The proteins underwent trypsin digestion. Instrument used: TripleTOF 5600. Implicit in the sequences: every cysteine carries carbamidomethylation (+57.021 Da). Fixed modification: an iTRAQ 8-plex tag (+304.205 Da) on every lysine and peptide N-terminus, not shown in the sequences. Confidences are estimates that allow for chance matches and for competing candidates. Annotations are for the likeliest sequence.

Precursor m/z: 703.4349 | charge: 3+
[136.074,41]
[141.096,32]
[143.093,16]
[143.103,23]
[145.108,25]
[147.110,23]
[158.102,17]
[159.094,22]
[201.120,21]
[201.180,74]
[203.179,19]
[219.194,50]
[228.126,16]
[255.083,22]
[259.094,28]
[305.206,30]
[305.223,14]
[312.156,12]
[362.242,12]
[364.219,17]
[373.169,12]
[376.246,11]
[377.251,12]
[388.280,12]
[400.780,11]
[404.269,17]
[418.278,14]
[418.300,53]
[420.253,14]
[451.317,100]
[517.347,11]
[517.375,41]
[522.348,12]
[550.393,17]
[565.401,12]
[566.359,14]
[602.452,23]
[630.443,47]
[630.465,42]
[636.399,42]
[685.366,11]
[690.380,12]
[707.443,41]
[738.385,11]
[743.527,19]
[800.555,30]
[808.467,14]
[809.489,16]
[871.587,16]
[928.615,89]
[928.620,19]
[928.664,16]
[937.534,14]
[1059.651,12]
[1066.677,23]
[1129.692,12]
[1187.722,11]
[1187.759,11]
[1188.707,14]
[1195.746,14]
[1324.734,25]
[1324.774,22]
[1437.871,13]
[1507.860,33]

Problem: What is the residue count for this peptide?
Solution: It contains 16 residues.

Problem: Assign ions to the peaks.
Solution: 451.317 [y1], 928.615 [b7], 418.300 [b1], 630.443 [b3], 636.399 [y3], 517.375 [b2], 707.443 [y4], 800.555 [b5], 602.452 [a3], 743.527 [b4], 871.587 [b6], 808.467 [y5], 1059.651 [b8], 1187.722 [b10]

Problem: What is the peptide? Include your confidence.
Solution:
#1 IVIIGAGMAGLTAANK	confident

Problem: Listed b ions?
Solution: b1, b2, b3, b4, b5, b6, b7, b8 and b10.

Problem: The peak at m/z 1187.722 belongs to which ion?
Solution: The m/z 1187.722 peak is b10, meaning the first 10 residues (IVIIGAGMAG), charge 1+.